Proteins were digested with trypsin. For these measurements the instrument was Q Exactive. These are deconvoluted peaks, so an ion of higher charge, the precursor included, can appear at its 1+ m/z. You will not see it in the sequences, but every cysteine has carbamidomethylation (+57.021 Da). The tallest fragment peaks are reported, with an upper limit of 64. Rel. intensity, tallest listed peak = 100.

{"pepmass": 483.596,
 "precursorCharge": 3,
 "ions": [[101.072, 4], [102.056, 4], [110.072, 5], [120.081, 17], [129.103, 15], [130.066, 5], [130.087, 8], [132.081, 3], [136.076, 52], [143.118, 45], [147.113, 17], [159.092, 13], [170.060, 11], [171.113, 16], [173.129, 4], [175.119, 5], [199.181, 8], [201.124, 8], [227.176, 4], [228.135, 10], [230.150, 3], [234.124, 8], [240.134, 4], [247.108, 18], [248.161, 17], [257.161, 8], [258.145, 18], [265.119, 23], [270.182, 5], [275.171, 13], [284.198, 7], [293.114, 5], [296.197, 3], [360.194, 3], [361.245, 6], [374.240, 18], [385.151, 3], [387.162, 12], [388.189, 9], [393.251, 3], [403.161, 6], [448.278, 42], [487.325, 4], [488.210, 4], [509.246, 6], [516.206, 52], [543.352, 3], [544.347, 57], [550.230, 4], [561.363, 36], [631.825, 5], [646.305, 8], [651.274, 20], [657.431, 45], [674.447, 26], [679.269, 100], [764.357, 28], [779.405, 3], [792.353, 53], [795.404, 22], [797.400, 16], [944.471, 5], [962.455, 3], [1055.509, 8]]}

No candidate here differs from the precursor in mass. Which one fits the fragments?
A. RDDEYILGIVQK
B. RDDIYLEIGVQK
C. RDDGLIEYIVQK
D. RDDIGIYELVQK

A, i.e. RDDEYILGIVQK.

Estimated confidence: high
Annotation: 679.269 is b5; 544.347 is y5; 792.353 is b6; 516.206 is b4; 136.076 is immonium Y; 143.118 is int(LG-CO); 657.431 is y6; 764.357 is a6; 265.119 is int(EY-CO); 651.274 is a5; 258.145 is y2-NH3; 374.240 is y3; 147.113 is y1; 171.113 is int(LG); 129.103 is y1-H2O; 275.171 is y2; 387.162 is b3; 228.135 is int(VQ); 257.161 is y2-H2O; 130.087 is y1-NH3; 199.181 is int(IL-CO); 284.198 is int(ILG); 293.114 is int(EY); 270.182 is int(GIV); 487.325 is y4; 488.210 is a4; 101.072 is immonium Q; 227.176 is int(IL); 102.056 is immonium E; 962.455 is b8